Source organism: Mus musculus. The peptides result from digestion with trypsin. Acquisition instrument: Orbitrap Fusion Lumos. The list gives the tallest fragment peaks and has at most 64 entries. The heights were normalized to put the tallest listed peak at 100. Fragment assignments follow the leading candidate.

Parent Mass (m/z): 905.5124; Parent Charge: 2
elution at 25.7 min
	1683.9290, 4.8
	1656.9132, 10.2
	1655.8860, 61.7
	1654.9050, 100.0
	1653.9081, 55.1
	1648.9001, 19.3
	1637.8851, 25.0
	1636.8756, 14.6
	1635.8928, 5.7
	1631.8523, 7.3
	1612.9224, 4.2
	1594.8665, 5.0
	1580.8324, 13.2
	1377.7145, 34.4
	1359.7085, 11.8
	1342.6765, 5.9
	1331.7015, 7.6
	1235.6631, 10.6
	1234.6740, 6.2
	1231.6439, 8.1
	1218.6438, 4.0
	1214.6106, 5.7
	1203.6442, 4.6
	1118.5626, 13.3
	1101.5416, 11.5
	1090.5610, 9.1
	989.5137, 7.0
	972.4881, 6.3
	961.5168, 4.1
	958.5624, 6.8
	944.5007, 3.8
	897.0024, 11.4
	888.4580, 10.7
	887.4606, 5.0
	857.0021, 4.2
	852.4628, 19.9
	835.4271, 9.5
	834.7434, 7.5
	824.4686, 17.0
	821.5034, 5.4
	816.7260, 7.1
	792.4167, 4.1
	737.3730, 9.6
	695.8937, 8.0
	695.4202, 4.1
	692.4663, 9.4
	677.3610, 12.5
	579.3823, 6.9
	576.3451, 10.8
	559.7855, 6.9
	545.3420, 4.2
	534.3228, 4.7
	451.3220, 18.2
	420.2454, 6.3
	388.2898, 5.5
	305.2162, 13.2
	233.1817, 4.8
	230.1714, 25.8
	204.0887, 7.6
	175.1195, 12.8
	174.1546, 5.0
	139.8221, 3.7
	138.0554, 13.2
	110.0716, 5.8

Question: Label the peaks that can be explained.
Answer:
110.07: imm. H
305.22: intact tag
420.25: b1
451.32: y1
559.79: b6²⁺
576.35: b2
579.38: y2
692.47: y3
695.42: a3
695.89: y8²⁺
821.50: y4
835.43: b4-NH3
852.46: b4
897.00: p-NH3²⁺
958.56: y5
961.52: a5
972.49: b5-NH3
989.51: b5
1090.56: a6
1101.54: b6-NH3
1118.56: b6
1203.64: a7
1214.61: b7-NH3
1231.64: b7
1234.67: y7
1331.70: a8
1342.68: b8-NH3
1359.71: b8

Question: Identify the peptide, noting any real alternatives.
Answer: [+304.2071]-DRFEHELQK[+304.2071] [secure, 99%]